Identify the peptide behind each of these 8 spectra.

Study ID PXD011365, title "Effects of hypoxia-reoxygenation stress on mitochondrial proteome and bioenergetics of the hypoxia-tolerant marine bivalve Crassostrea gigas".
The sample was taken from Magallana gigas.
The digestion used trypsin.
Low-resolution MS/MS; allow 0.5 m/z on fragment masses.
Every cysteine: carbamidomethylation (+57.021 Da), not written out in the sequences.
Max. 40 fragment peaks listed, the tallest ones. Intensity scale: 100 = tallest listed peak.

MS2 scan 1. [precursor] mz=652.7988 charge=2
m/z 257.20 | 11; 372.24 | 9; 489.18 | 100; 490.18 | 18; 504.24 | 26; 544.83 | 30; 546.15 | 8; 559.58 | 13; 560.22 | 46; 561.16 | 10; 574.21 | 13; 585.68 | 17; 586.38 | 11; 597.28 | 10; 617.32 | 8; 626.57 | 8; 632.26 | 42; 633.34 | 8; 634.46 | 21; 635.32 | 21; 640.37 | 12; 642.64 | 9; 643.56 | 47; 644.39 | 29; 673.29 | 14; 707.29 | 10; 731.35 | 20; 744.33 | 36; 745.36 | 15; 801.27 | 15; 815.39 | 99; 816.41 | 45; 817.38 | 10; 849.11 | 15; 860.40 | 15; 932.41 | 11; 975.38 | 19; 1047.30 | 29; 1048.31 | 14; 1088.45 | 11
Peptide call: SELDEVQDQNK
How sure: secure, 99%
Runners-up: -
Elemental formula: C52H85N15O24
Cleavages seen: 6 of 10
Observed mass: 1303.583 Da
Order taken from the database: S1-E2, D8-K11
Explained peaks:
m/z 257.20 | 11 = unknown; 372.24 | 9 = y3-17; 489.18 | 100 = unknown; 490.18 | 18 = unknown; 504.24 | 26 = y4; 544.83 | 30 = y9^2; 546.15 | 8 = unknown; 559.58 | 13 = unknown; 560.22 | 46 = unknown; 561.16 | 10 = unknown; 574.21 | 13 = b5; 585.68 | 17 = unknown; 586.38 | 11 = unknown; 597.28 | 10 = unknown; 617.32 | 8 = unknown; 626.57 | 8 = unknown; 632.26 | 42 = y5; 633.34 | 8 = y5+i; 634.46 | 21 = unknown; 635.32 | 21 = unknown; 640.37 | 12 = unknown; 642.64 | 9 = unknown; 643.56 | 47 = precursor-18^2; 644.39 | 29 = unknown; 673.29 | 14 = b6; 707.29 | 10 = unknown; 731.35 | 20 = y6; 744.33 | 36 = unknown; 745.36 | 15 = unknown; 801.27 | 15 = b7; 815.39 | 99 = unknown; 816.41 | 45 = unknown; 817.38 | 10 = unknown; 849.11 | 15 = unknown; 860.40 | 15 = y7; 932.41 | 11 = unknown; 975.38 | 19 = y8; 1047.30 | 29 = unknown; 1048.31 | 14 = unknown; 1088.45 | 11 = y9

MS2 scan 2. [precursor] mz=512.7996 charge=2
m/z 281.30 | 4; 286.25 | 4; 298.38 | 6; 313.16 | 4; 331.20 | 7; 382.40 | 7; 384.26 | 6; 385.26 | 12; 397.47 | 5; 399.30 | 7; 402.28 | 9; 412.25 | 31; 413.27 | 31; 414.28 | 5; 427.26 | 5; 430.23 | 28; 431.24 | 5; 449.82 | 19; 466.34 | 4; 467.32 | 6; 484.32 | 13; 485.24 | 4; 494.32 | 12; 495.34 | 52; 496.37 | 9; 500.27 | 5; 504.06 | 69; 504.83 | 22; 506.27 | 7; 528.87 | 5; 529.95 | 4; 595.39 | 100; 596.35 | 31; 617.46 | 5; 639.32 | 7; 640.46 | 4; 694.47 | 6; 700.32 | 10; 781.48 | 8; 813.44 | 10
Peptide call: WGSVPLPIR
How sure: secure, 99%
Runners-up: -
Elemental formula: C49H77N13O11
Cleavages seen: 4 of 8
Observed mass: 1023.585 Da
Order taken from the database: W1-G2, P5-L6, P7-R9
Explained peaks:
m/z 281.30 | 4 = unknown; 286.25 | 4 = unknown; 298.38 | 6 = y5^2; 313.16 | 4 = b3-18; 331.20 | 7 = b3; 382.40 | 7 = unknown; 384.26 | 6 = unknown; 385.26 | 12 = y3; 397.47 | 5 = unknown; 399.30 | 7 = unknown; 402.28 | 9 = unknown; 412.25 | 31 = b4-18; 413.27 | 31 = unknown; 414.28 | 5 = unknown; 427.26 | 5 = unknown; 430.23 | 28 = b4; 431.24 | 5 = b4+i; 449.82 | 19 = unknown; 466.34 | 4 = unknown; 467.32 | 6 = unknown; 484.32 | 13 = unknown; 485.24 | 4 = unknown; 494.32 | 12 = unknown; 495.34 | 52 = unknown; 496.37 | 9 = unknown; 500.27 | 5 = unknown; 504.06 | 69 = precursor-18^2; 504.83 | 22 = unknown; 506.27 | 7 = unknown; 528.87 | 5 = unknown; 529.95 | 4 = unknown; 595.39 | 100 = y5; 596.35 | 31 = y5+i; 617.46 | 5 = unknown; 639.32 | 7 = unknown; 640.46 | 4 = unknown; 694.47 | 6 = y6; 700.32 | 10 = unknown; 781.48 | 8 = y7; 813.44 | 10 = unknown

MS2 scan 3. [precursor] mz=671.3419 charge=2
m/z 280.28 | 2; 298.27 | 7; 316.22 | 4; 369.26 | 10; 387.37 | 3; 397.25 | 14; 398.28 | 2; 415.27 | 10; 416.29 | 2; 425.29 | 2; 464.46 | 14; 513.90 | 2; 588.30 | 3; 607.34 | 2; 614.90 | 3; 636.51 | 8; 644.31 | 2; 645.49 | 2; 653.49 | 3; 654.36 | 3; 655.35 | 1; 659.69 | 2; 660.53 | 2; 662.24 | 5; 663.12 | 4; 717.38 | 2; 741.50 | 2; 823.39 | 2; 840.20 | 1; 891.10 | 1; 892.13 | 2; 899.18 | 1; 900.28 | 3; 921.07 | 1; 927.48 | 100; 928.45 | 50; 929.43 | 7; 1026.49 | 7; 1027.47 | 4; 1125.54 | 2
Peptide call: ESVVPLEYFMK
How sure: secure, 99%
Runners-up: -
Elemental formula: C63H96N12O18S
Cleavages seen: 4 of 10
Observed mass: 1340.669 Da
Order taken from the database: E1-V3, P5-E7, F9-K11
Explained peaks:
m/z 280.28 | 2 = unknown; 298.27 | 7 = b3-18; 316.22 | 4 = b3; 369.26 | 10 = unknown; 387.37 | 3 = a4; 397.25 | 14 = b4-18; 398.28 | 2 = b4-18+i; 415.27 | 10 = b4; 416.29 | 2 = b4+i; 425.29 | 2 = y3; 464.46 | 14 = y7^2; 513.90 | 2 = y8^2; 588.30 | 3 = y4; 607.34 | 2 = b6-18; 614.90 | 3 = unknown; 636.51 | 8 = unknown; 644.31 | 2 = unknown; 645.49 | 2 = unknown; 653.49 | 3 = unknown; 654.36 | 3 = unknown; 655.35 | 1 = unknown; 659.69 | 2 = unknown; 660.53 | 2 = unknown; 662.24 | 5 = unknown; 663.12 | 4 = unknown; 717.38 | 2 = unknown; 741.50 | 2 = unknown; 823.39 | 2 = unknown; 840.20 | 1 = unknown; 891.10 | 1 = unknown; 892.13 | 2 = unknown; 899.18 | 1 = unknown; 900.28 | 3 = unknown; 921.07 | 1 = unknown; 927.48 | 100 = y7; 928.45 | 50 = y7+i; 929.43 | 7 = unknown; 1026.49 | 7 = y8; 1027.47 | 4 = y8+i; 1125.54 | 2 = unknown

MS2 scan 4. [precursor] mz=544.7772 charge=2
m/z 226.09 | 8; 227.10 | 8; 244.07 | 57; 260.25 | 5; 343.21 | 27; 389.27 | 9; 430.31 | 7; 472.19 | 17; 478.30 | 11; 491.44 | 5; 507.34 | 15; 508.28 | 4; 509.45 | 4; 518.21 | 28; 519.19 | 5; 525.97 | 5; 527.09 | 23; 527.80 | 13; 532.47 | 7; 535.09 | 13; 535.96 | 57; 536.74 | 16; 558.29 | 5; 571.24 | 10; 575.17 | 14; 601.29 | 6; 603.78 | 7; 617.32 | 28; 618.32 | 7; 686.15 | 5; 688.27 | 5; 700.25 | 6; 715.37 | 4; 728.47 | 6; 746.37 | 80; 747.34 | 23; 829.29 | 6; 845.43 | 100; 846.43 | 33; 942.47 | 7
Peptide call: DQVEVEELK
How sure: secure, 99%
Runners-up: -
Elemental formula: C46H77N11O19
Cleavages seen: 7 of 8
Observed mass: 1087.540 Da
Order taken from the database: D1-Q2
Explained peaks:
m/z 226.09 | 8 = b2-18; 227.10 | 8 = b2-17; 244.07 | 57 = b2; 260.25 | 5 = y2; 343.21 | 27 = b3; 389.27 | 9 = y3; 430.31 | 7 = unknown; 472.19 | 17 = b4; 478.30 | 11 = y8-18^2; 491.44 | 5 = unknown; 507.34 | 15 = unknown; 508.28 | 4 = unknown; 509.45 | 4 = unknown; 518.21 | 28 = y4; 519.19 | 5 = y4+i; 525.97 | 5 = unknown; 527.09 | 23 = unknown; 527.80 | 13 = unknown; 532.47 | 7 = unknown; 535.09 | 13 = unknown; 535.96 | 57 = precursor-18^2; 536.74 | 16 = unknown; 558.29 | 5 = unknown; 571.24 | 10 = b5; 575.17 | 14 = unknown; 601.29 | 6 = unknown; 603.78 | 7 = unknown; 617.32 | 28 = y5; 618.32 | 7 = y5+i; 686.15 | 5 = unknown; 688.27 | 5 = unknown; 700.25 | 6 = b6; 715.37 | 4 = unknown; 728.47 | 6 = y6-18; 746.37 | 80 = y6; 747.34 | 23 = y6+i; 829.29 | 6 = b7; 845.43 | 100 = y7; 846.43 | 33 = y7+i; 942.47 | 7 = b8

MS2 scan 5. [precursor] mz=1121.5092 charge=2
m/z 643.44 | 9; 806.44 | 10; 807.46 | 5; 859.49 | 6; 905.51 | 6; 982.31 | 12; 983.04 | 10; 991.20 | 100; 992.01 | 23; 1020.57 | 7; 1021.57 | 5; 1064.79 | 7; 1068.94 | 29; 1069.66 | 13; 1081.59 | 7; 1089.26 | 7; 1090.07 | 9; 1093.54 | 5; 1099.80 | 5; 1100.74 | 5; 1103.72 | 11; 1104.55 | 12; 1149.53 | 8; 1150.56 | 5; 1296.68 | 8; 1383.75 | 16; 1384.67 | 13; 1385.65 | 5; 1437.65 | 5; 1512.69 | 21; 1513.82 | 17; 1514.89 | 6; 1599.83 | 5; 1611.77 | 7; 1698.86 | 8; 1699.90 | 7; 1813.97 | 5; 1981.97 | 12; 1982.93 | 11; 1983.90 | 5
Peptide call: NM[+15.9949]PANSVESFEDVYSFVYK
How sure: secure, 99%
Runners-up: -
Elemental formula: C101H144N22O34S
Cleavages seen: 12 of 18
Observed mass: 2241.004 Da
Order taken from the database: P3-N5, S15-K19
Explained peaks:
m/z 643.44 | 9 = y5; 806.44 | 10 = y6; 807.46 | 5 = y6+i; 859.49 | 6 = b8; 905.51 | 6 = y7; 982.31 | 12 = y17-18^2; 983.04 | 10 = unknown; 991.20 | 100 = y17^2; 992.01 | 23 = unknown; 1020.57 | 7 = y8; 1021.57 | 5 = y8+i; 1064.79 | 7 = y18^2; 1068.94 | 29 = unknown; 1069.66 | 13 = unknown; 1081.59 | 7 = unknown; 1089.26 | 7 = unknown; 1090.07 | 9 = unknown; 1093.54 | 5 = b10; 1099.80 | 5 = unknown; 1100.74 | 5 = unknown; 1103.72 | 11 = unknown; 1104.55 | 12 = unknown; 1149.53 | 8 = y9; 1150.56 | 5 = y9+i; 1296.68 | 8 = y10; 1383.75 | 16 = y11; 1384.67 | 13 = y11+i; 1385.65 | 5 = unknown; 1437.65 | 5 = unknown; 1512.69 | 21 = y12; 1513.82 | 17 = y12+i; 1514.89 | 6 = unknown; 1599.83 | 5 = b14; 1611.77 | 7 = y13; 1698.86 | 8 = y14; 1699.90 | 7 = y14+i; 1813.97 | 5 = unknown; 1981.97 | 12 = unknown; 1982.93 | 11 = unknown; 1983.90 | 5 = unknown

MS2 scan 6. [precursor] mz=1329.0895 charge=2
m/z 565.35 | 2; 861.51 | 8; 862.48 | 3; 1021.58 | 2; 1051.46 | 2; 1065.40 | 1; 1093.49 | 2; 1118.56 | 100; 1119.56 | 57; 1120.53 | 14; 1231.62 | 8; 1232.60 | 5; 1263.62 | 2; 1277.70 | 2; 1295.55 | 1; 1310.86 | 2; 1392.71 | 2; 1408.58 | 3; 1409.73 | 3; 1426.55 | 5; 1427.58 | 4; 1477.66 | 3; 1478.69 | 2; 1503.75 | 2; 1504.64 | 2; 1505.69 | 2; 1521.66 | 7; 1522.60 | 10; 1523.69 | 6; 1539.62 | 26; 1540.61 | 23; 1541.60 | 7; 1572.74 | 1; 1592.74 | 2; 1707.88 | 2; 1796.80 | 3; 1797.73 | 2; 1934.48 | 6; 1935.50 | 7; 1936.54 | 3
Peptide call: ALFDYNPEDDDMIPCPQAGVSFR
How sure: probable, 90%
Runners-up: -
Elemental formula: C116H169N29O39S2
Cleavages seen: 8 of 22
Observed mass: 2656.164 Da
Order taken from the database: A1-D9, P16-A18, G19-R23
Explained peaks:
m/z 565.35 | 2 = y5; 861.51 | 8 = y8; 862.48 | 3 = y8+i; 1021.58 | 2 = y9; 1051.46 | 2 = unknown; 1065.40 | 1 = unknown; 1093.49 | 2 = unknown; 1118.56 | 100 = y10; 1119.56 | 57 = y10+i; 1120.53 | 14 = unknown; 1231.62 | 8 = y11; 1232.60 | 5 = y11+i; 1263.62 | 2 = unknown; 1277.70 | 2 = unknown; 1295.55 | 1 = b11; 1310.86 | 2 = unknown; 1392.71 | 2 = unknown; 1408.58 | 3 = b12-18; 1409.73 | 3 = b12-17; 1426.55 | 5 = b12; 1427.58 | 4 = b12+i; 1477.66 | 3 = y13; 1478.69 | 2 = y13+i; 1503.75 | 2 = unknown; 1504.64 | 2 = unknown; 1505.69 | 2 = unknown; 1521.66 | 7 = b13-18; 1522.60 | 10 = b13-17; 1523.69 | 6 = b13-17+i; 1539.62 | 26 = b13; 1540.61 | 23 = b13+i; 1541.60 | 7 = unknown; 1572.74 | 1 = unknown; 1592.74 | 2 = y14; 1707.88 | 2 = unknown; 1796.80 | 3 = b15; 1797.73 | 2 = b15+i; 1934.48 | 6 = unknown; 1935.50 | 7 = unknown; 1936.54 | 3 = unknown

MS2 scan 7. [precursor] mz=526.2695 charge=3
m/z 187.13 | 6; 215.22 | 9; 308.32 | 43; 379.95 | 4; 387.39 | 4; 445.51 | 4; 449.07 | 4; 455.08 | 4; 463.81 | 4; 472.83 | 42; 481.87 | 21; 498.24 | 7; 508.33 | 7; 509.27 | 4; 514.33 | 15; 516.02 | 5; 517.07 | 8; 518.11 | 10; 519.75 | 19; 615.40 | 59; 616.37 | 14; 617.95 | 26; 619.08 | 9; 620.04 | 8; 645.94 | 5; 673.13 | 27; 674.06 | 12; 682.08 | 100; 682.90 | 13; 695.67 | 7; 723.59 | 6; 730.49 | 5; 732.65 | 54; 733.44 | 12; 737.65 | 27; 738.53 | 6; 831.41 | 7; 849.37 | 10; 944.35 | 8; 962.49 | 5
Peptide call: DVETTDSTLPMVLR
How sure: secure, 99%
Runners-up: -
Elemental formula: C66H113N17O25S
Cleavages seen: 4 of 13
Observed mass: 1575.787 Da
Order taken from the database: D1-V2, E3-T8, P10-M11, V12-R14
Explained peaks:
m/z 187.13 | 6 = a2; 215.22 | 9 = b2; 308.32 | 43 = y5^2; 379.95 | 4 = unknown; 387.39 | 4 = y3; 445.51 | 4 = unknown; 449.07 | 4 = unknown; 455.08 | 4 = unknown; 463.81 | 4 = unknown; 472.83 | 42 = b9-18^2; 481.87 | 21 = b9^2; 498.24 | 7 = unknown; 508.33 | 7 = unknown; 509.27 | 4 = unknown; 514.33 | 15 = unknown; 516.02 | 5 = unknown; 517.07 | 8 = unknown; 518.11 | 10 = unknown; 519.75 | 19 = unknown; 615.40 | 59 = y5; 616.37 | 14 = y5+i; 617.95 | 26 = unknown; 619.08 | 9 = unknown; 620.04 | 8 = unknown; 645.94 | 5 = unknown; 673.13 | 27 = y12-18^2; 674.06 | 12 = unknown; 682.08 | 100 = y12^2; 682.90 | 13 = unknown; 695.67 | 7 = unknown; 723.59 | 6 = unknown; 730.49 | 5 = unknown; 732.65 | 54 = unknown; 733.44 | 12 = unknown; 737.65 | 27 = unknown; 738.53 | 6 = unknown; 831.41 | 7 = b8-18; 849.37 | 10 = b8; 944.35 | 8 = b9-18; 962.49 | 5 = b9

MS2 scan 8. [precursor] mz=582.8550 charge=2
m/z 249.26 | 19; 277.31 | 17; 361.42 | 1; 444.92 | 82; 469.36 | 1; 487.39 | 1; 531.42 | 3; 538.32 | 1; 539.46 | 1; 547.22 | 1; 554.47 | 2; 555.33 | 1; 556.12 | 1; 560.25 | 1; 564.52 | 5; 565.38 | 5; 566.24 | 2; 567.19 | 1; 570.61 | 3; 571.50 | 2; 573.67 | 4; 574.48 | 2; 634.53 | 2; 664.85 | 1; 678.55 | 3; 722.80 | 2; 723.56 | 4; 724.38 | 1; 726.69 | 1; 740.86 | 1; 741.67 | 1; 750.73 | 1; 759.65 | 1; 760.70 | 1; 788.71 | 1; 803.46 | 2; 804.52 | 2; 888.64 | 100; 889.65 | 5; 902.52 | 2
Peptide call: YIPLFGLLTK
How sure: probable, 90%
Runners-up: -
Elemental formula: C59H93N11O13
Cleavages seen: 3 of 9
Observed mass: 1163.695 Da
Order taken from the database: Y1-I2, P3-L4, G6-K10
Explained peaks:
m/z 249.26 | 19 = a2; 277.31 | 17 = b2; 361.42 | 1 = unknown; 444.92 | 82 = y8^2; 469.36 | 1 = unknown; 487.39 | 1 = unknown; 531.42 | 3 = y5; 538.32 | 1 = unknown; 539.46 | 1 = unknown; 547.22 | 1 = unknown; 554.47 | 2 = unknown; 555.33 | 1 = unknown; 556.12 | 1 = unknown; 560.25 | 1 = unknown; 564.52 | 5 = unknown; 565.38 | 5 = unknown; 566.24 | 2 = unknown; 567.19 | 1 = unknown; 570.61 | 3 = unknown; 571.50 | 2 = unknown; 573.67 | 4 = unknown; 574.48 | 2 = unknown; 634.53 | 2 = unknown; 664.85 | 1 = unknown; 678.55 | 3 = y6; 722.80 | 2 = unknown; 723.56 | 4 = unknown; 724.38 | 1 = unknown; 726.69 | 1 = unknown; 740.86 | 1 = unknown; 741.67 | 1 = unknown; 750.73 | 1 = unknown; 759.65 | 1 = unknown; 760.70 | 1 = unknown; 788.71 | 1 = unknown; 803.46 | 2 = unknown; 804.52 | 2 = unknown; 888.64 | 100 = y8; 889.65 | 5 = unknown; 902.52 | 2 = unknown